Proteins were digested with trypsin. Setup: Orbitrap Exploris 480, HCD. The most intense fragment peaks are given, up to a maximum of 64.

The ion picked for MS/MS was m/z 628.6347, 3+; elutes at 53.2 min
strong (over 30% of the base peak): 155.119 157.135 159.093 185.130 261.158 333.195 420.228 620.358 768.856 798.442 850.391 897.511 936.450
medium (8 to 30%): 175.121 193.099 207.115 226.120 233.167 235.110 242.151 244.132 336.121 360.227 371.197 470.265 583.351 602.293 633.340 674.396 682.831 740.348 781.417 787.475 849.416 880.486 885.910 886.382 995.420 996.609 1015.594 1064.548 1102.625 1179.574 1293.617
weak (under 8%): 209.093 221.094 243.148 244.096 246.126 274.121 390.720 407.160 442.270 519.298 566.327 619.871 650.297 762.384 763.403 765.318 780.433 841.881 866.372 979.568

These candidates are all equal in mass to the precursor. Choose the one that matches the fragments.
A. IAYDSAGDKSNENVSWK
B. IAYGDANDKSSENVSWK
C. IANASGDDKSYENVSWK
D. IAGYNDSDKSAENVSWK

B, sequence IAYGDANDKSSENVSWK.

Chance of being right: 99%
Ion assignments: 157.135 [a2], 159.093 [immonium W], 185.130 [b2], 193.099 [internal-YG-CO], 207.115 [internal-AY-CO], 221.094 [internal-YG], 235.110 [internal-AY], 244.096 [internal-EN], 244.132 [internal-DK], 246.126 [internal-SW-CO], 274.121 [internal-SW], 333.195 [y2], 336.121 [internal-YGD], 407.160 [internal-AYGD], 420.228 [y3], 519.298 [y4], 633.340 [y5], 682.831 [y12 2+], 740.348 [y13 2+], 762.384 [y6], 768.856 [y14 2+], 841.881 [y15-NH3 2+], 849.416 [y7], 850.391 [y15 2+], 885.910 [y16 2+], 936.450 [y8], 1064.548 [y9], 1179.574 [y10], 1293.617 [y11]